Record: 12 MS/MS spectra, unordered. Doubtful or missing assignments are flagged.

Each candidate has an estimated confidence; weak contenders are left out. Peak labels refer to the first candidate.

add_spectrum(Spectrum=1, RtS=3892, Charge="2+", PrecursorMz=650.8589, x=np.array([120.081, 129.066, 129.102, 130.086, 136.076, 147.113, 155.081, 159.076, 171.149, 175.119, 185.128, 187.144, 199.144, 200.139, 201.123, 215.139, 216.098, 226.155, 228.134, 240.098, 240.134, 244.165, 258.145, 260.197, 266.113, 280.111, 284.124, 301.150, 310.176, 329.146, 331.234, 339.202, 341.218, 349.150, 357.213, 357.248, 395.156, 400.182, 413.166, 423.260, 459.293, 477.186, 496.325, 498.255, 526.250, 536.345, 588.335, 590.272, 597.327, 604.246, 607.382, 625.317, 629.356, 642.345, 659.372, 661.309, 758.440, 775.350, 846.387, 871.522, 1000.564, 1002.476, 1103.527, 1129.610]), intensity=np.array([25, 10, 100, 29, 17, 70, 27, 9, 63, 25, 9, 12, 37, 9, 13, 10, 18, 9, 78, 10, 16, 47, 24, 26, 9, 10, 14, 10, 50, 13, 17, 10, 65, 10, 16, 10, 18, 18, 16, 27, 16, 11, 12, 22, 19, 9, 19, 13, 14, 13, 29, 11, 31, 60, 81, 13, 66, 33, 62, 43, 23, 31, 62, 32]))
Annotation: 147.113 y1 +K | 260.197 y2 +I | 331.234 y3 +A | 459.293 y4 +Q | 588.335 y5 +E | 659.372 y6 +A | 758.440 y7 +V | 871.522 y8 +L | 1000.564 y9 +E | 1129.610 y10 +E | 301.150 b2 +[+43.0058]-KE | 642.345 b5 +ELV | 129.102 y1-H2O | 130.086 y1-NH3 | 284.124 b2-NH3 | 413.166 b3-NH3 | 526.250 b4-NH3 | 625.317 b5-NH3 | 329.146 internal AEQ | 400.182 internal AEQA
Proposed peptide: [+43.0058]-KEELVAEQAIK [highly likely]
Calculated mass: 1299.7034 Da
Error: -0.1 ppm
Cleavages seen: 10 of 10

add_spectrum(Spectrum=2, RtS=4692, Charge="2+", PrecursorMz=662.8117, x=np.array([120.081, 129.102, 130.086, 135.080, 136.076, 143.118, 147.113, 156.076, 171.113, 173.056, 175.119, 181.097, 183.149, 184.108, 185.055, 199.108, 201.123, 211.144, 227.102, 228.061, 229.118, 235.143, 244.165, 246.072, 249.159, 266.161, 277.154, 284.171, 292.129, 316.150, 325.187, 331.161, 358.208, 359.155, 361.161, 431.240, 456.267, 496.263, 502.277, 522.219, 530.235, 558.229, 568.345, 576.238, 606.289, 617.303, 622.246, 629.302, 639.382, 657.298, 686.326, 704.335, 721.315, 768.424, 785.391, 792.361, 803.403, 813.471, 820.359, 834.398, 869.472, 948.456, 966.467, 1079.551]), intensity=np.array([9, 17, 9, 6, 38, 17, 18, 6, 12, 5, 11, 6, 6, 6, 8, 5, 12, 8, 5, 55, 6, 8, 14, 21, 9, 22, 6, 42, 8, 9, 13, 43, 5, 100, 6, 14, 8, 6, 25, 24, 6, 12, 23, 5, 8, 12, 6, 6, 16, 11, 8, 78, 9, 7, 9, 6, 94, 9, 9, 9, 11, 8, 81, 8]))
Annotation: 147.113 y1 +K | 284.171 y2 +H | 431.240 y3 +F | 502.277 y4 +A | 617.303 y5 +D | 704.335 y6 +S | 803.403 y7 +V | 966.467 y8 +Y | 1079.551 y9 +L | 246.072 b2 +[+43.0058]-SD | 359.155 b3 +L | 522.219 b4 +Y | 129.102 y1-H2O | 130.086 y1-NH3 | 266.161 y2-H2O | 686.326 y6-H2O | 785.391 y7-H2O | 948.456 y8-H2O | 228.061 b2-H2O | 331.161 a3 | 201.123 internal DL-CO | 229.118 internal DL | 249.159 internal LY-CO | 277.154 internal LY | 120.081 imm F | 136.076 imm Y
Proposed peptide: [+43.0058]-SDLYVSDAFHK [highly likely]
Calculated mass: 1323.6095 Da
Error: -0.5 ppm
Cleavages seen: 9 of 10
Species: Bos taurus

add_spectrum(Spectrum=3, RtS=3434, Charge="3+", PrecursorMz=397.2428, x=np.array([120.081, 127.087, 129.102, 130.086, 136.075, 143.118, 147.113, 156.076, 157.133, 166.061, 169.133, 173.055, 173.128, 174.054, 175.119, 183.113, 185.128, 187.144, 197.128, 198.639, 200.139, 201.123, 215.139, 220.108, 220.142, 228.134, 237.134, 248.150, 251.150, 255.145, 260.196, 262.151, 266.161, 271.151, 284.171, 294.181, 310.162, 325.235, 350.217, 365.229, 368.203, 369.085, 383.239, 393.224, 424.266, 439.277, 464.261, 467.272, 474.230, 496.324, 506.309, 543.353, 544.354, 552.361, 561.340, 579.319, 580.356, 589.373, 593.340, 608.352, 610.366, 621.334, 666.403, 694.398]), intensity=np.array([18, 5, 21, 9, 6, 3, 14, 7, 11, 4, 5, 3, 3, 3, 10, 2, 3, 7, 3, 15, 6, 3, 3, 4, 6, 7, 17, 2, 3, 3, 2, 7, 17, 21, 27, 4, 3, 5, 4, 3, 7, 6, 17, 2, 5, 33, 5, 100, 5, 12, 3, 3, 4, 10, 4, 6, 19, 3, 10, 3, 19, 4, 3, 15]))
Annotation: 147.113 y1 +K | 284.171 y2 +H | 383.239 y3 +V | 496.324 y4 +I | 610.366 y5 +N | 271.151 b2 +[+43.0058]-AR | 368.203 b3 +P | 467.272 b4 +V | 580.356 b5 +I | 694.398 b6 +N | 129.102 y1-H2O | 130.086 y1-NH3 | 266.161 y2-H2O | 365.229 y3-H2O | 593.340 y5-NH3 | 439.277 a4 | 552.361 a5 | 666.403 a6 | 169.133 internal PV-CO | 197.128 internal PV | 200.139 internal IN-CO | 228.134 internal IN | 237.134 internal VH | 350.217 internal IVH | 464.261 internal NIVH
Proposed peptide: [+43.0058]-ARPVINIVHK [highly likely]
Calculated mass: 1188.7091 Da
Error: -2.1 ppm
Cleavages seen: 8 of 9
Species: Homo sapiens

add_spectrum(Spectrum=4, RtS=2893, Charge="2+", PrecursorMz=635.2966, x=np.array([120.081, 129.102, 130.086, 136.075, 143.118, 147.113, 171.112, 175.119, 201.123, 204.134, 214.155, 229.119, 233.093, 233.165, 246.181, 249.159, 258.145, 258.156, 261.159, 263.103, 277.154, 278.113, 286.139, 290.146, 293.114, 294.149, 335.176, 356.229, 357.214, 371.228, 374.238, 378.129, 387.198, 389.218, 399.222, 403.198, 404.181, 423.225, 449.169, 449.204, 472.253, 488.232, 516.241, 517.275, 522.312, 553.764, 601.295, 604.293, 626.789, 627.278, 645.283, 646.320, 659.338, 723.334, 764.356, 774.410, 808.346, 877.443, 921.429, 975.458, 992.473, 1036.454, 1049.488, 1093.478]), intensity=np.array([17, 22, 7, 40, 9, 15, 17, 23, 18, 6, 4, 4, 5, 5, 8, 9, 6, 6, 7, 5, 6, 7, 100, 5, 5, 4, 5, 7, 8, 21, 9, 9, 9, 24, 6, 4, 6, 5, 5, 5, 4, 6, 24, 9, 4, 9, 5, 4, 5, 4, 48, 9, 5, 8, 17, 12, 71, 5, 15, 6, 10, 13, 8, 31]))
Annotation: 175.119 y1 +R | 290.146 y2 +D | 517.275 y4 +NL | 646.320 y5 +E | 774.410 y6 +K | 992.473 y7 +W[+31.9898] | 553.764 y8 2+ +N | 278.113 b2 +YN | 975.458 y7-NH3 | 488.232 y7-NH3 2+ | 626.789 p-NH3 2+ | 136.075 imm Y
Proposed peptide: YNW[+31.9898]KENLDR [more likely than not]

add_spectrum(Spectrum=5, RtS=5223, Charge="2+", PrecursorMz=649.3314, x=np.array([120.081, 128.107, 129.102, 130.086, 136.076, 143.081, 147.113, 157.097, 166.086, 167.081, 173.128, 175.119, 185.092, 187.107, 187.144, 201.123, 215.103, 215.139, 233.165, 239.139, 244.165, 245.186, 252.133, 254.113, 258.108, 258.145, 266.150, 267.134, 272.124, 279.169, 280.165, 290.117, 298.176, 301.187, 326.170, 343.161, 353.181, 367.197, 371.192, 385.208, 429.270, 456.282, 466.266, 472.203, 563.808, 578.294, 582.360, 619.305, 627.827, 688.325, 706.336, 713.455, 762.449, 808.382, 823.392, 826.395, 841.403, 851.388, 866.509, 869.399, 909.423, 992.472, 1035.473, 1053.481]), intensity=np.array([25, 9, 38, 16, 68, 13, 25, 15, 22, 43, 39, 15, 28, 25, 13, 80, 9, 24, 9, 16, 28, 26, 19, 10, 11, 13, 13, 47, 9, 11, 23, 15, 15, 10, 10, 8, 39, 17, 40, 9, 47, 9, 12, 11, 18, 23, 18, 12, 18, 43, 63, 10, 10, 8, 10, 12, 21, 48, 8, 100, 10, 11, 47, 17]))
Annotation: 147.113 y1 +K | 866.509 y7 | 578.294 y9 2+ +C[+57.0215]E | 143.081 b1 +[+43.0058]-V | 909.423 b7 | 129.102 y1-H2O | 130.086 y1-NH3 | 258.145 y2-H2O
Proposed peptide: [+43.0058]-VC[+57.0215]EHLNLLEK [less likely]

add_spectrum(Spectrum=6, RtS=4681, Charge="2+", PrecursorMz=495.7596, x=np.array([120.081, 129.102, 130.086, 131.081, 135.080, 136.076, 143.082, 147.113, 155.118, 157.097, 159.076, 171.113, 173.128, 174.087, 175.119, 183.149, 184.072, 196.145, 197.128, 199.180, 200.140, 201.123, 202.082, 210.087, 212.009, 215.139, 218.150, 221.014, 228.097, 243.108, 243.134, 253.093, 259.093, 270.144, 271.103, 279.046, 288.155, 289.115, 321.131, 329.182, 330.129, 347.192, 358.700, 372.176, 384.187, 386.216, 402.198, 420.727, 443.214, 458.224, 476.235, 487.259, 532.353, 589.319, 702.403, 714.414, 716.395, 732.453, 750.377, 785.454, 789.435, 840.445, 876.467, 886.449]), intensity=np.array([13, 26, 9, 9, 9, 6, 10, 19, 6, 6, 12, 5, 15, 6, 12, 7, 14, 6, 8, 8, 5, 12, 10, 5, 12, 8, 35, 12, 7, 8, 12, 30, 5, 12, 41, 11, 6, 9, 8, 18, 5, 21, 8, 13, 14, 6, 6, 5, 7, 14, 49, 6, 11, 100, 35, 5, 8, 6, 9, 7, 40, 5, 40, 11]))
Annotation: 147.113 y1 +K | 218.150 y2 +A | 347.192 y3 +E | 476.235 y4 +E | 589.319 y5 +I | 702.403 y6 +L | 789.435 y7 +S | 876.467 y8 +S | 202.082 b2 +[+43.0058]-AS | 289.115 b3 +S | 402.198 b4 +L | 129.102 y1-H2O | 130.086 y1-NH3 | 200.140 y2-H2O | 201.123 y2-NH3 | 329.182 y3-H2O | 458.224 y4-H2O | 386.216 y7-H2O 2+ | 184.072 b2-H2O | 271.103 b3-H2O | 384.187 b4-H2O | 174.087 a2 | 215.139 internal IE-CO | 243.134 internal IE | 259.093 internal EE | 270.144 internal SSL-H2O | 288.155 internal SSL | 330.129 internal EEA | 372.176 internal IEE | 443.214 internal IEEA
Proposed peptide: [+43.0058]-ASSLIEEAK [highly likely]
Calculated mass: 989.5029 Da
Error: +1.7 ppm
Cleavages seen: 8 of 8
Species: Homo sapiens

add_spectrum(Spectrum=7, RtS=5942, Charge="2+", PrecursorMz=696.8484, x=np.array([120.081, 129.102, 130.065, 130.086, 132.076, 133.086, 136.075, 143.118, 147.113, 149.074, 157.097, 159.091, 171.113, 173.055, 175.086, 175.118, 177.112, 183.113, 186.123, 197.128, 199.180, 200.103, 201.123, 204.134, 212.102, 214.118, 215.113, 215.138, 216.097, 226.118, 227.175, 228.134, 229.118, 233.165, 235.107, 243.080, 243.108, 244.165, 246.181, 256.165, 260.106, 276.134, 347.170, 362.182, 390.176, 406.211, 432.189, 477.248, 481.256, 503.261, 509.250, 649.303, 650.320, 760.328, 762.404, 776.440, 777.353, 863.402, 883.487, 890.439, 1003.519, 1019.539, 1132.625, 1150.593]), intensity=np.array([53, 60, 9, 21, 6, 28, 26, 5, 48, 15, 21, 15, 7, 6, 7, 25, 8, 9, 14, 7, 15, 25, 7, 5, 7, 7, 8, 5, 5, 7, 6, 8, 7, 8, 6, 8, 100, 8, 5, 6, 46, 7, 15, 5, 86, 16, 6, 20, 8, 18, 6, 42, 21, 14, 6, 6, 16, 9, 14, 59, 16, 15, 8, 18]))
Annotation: 147.113 y1 +K | 246.181 y2 +V | 406.211 y3 +C[+57.0215] | 477.248 y4 +A | 649.303 y6 +GD | 777.353 y7 +Q | 890.439 y8 +L | 1003.519 y9 +I | 1150.593 y10 +F | 243.108 b2 +[+43.0058]-AQ | 390.176 b3 +F | 503.261 b4 +I | 129.102 y1-H2O | 130.086 y1-NH3 | 760.328 y7-NH3 | 215.113 a2 | 362.182 a3 | 173.055 internal GD | 199.180 internal IL-CO | 227.175 internal IL | 260.106 internal C[+57.0215]V | 276.134 internal QF | 120.081 imm F
Proposed peptide: [+43.0058]-AQFILQGDAC[+57.0215]VK [highly likely]
Calculated mass: 1391.6867 Da
Error: -3.2 ppm
Cleavages seen: 9 of 11
Species: Bos taurus

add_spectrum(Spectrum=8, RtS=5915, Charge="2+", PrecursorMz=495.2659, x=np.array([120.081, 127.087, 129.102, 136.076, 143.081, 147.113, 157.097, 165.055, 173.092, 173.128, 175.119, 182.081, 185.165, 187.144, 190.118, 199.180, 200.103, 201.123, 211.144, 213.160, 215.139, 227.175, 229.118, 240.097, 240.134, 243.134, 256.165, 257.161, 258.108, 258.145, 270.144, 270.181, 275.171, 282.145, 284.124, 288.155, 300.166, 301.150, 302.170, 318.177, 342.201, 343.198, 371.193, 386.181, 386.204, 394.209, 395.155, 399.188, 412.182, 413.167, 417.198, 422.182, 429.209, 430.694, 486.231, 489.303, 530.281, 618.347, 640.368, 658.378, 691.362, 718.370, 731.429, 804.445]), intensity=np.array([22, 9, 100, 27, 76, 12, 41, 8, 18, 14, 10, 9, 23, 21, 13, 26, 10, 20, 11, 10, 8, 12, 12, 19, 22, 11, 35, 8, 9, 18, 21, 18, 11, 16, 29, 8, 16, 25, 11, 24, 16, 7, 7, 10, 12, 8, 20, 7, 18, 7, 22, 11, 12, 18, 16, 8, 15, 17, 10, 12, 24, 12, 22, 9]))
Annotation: none made
Proposed peptide: not identified

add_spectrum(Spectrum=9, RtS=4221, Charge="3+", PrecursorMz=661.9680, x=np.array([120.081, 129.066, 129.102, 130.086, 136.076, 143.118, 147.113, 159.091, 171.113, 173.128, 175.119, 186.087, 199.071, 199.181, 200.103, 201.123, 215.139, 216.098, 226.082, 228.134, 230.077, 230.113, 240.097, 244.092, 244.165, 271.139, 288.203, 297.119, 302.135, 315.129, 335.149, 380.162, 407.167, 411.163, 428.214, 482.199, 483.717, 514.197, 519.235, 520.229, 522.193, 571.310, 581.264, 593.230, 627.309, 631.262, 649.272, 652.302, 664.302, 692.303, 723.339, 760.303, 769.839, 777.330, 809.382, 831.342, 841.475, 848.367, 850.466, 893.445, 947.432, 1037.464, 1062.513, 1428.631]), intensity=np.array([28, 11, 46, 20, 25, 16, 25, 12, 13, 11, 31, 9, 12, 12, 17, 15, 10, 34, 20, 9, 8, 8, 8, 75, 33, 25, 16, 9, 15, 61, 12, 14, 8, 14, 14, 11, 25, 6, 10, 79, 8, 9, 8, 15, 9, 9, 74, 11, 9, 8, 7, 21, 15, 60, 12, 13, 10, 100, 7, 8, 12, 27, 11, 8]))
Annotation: 175.119 y1 +R | 335.149 y2 +C[+57.0215] | 520.229 y4 +GQ | 649.272 y5 +E | 777.330 y6 +Q | 848.367 y7 +A | 947.432 y8 +V | 1428.631 y13 | 244.092 b2 +NE | 315.129 b3 +A | 428.214 b4 +I | 627.309 b6 +QA | 483.717 b9 2+ +AH[+15.9949]D | 1037.464 b10 +A | 519.235 b10 2+ | 631.262 y5-H2O | 760.303 y6-NH3 | 380.162 y6-H2O 2+ | 831.342 y7-NH3 | 769.839 y14-H2O 2+ | 226.082 b2-H2O | 297.119 b3-H2O | 216.098 a2 | 143.118 internal AV-CO | 171.113 internal AV | 186.087 internal GQ | 200.103 internal QA | 271.139 internal QAA | 411.163 internal AAH[+15.9949]D
Proposed peptide: NEAIQAAH[+15.9949]DAVAQEGQC[+57.0215]R [more likely than not]

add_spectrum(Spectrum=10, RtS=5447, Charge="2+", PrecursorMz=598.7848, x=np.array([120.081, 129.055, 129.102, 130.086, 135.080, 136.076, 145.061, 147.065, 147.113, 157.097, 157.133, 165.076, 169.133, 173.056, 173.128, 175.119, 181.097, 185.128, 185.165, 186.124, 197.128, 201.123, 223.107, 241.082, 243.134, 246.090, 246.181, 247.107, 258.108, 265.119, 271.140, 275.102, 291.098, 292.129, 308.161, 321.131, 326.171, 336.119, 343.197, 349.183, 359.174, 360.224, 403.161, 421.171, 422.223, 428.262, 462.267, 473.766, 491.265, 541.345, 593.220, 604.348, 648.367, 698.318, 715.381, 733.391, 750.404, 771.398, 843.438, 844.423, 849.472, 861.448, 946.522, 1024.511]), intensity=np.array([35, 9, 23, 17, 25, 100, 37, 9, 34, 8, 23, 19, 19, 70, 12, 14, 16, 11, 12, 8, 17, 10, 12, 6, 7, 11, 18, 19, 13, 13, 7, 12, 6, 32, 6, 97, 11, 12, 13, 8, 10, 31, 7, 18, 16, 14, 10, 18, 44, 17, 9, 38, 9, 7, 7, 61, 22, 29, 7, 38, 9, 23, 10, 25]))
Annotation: 147.113 y1 +K | 246.181 y2 +V | 360.224 y3 +N | 491.265 y4 +M | 604.348 y5 +L | 733.391 y6 +E | 861.448 y7 +Q | 1024.511 y8 +Y | 173.056 b1 +[+43.0058]-E | 336.119 b2 +Y | 593.220 b4 +QE | 129.102 y1-H2O | 130.086 y1-NH3 | 343.197 y3-NH3 | 715.381 y6-H2O | 843.438 y7-H2O | 844.423 y7-NH3 | 422.223 y7-H2O 2+ | 145.061 a1 | 243.134 internal EL | 246.090 internal MN | 258.108 internal QE | 292.129 internal YQ | 359.174 internal LMN | 403.161 internal YQE-H2O | 421.171 internal YQE | 136.076 imm Y
Proposed peptide: [+43.0058]-EYQELMNVK [highly likely]
Calculated mass: 1195.5543 Da
Error: +0.6 ppm
Cleavages seen: 8 of 8

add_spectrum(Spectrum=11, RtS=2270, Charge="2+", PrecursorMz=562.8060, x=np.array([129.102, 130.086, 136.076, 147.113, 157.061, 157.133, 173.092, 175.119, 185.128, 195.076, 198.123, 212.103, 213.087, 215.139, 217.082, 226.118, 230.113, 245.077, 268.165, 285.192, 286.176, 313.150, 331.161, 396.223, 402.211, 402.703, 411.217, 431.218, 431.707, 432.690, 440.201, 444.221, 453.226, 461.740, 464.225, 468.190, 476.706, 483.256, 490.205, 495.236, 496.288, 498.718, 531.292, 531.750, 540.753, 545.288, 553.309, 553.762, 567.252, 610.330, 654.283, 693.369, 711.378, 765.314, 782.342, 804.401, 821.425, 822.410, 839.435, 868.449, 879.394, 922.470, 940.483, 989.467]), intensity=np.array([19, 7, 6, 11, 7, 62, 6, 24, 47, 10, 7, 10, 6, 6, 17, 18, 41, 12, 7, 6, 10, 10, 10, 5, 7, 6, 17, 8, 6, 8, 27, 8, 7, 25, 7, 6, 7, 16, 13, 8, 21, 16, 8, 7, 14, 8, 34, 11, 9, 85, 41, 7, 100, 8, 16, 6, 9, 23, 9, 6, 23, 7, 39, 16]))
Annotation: 147.113 y1 +K | 496.288 y4 +PH[+15.9949]V | 553.309 y5 +G | 610.330 y6 +G | 711.378 y7 +T | 839.435 y8 +Q | 940.483 y9 +T | 185.128 b2 +AL | 286.176 b3 +T | 129.102 y1-H2O | 130.086 y1-NH3 | 693.369 y7-H2O | 821.425 y8-H2O | 822.410 y8-NH3 | 411.217 y8-H2O 2+ | 922.470 y9-H2O | 461.740 y9-H2O 2+ | 268.165 b3-H2O | 396.223 b4-H2O | 431.218 b9-H2O 2+ | 431.707 b9-NH3 2+ | 157.133 a2 | 212.103 internal GGP | 215.139 internal LT | 230.113 internal TQ | 313.150 internal TGGP | 331.161 internal TQT
Proposed peptide: ALTQTGGPH[+15.9949]VK [about even]; alternatively ALTQTGGP[+15.9949]HVK [less likely]
The site of the modification is ambiguous.

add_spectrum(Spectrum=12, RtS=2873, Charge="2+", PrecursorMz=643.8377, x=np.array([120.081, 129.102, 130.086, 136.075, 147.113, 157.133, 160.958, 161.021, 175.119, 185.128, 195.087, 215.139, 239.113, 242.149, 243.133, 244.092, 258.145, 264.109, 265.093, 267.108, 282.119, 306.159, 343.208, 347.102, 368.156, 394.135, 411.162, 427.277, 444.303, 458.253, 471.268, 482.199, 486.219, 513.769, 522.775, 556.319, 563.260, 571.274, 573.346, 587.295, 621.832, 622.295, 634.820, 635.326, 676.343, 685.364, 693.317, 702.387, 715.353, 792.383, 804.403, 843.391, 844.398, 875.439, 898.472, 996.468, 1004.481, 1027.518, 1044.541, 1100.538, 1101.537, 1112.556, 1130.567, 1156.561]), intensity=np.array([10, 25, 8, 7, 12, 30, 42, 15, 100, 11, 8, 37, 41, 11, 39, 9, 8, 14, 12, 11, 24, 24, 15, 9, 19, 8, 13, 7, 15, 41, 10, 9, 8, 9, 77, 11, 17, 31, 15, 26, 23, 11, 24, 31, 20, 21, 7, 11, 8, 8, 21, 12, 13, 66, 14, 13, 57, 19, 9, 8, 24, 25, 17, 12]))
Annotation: none made
Proposed peptide: no peptide assigned

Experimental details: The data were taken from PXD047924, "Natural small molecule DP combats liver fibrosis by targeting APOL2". Sample: Homo sapiens. Protease: trypsin. Mass spectrometer Q Exactive, fragmentation HCD.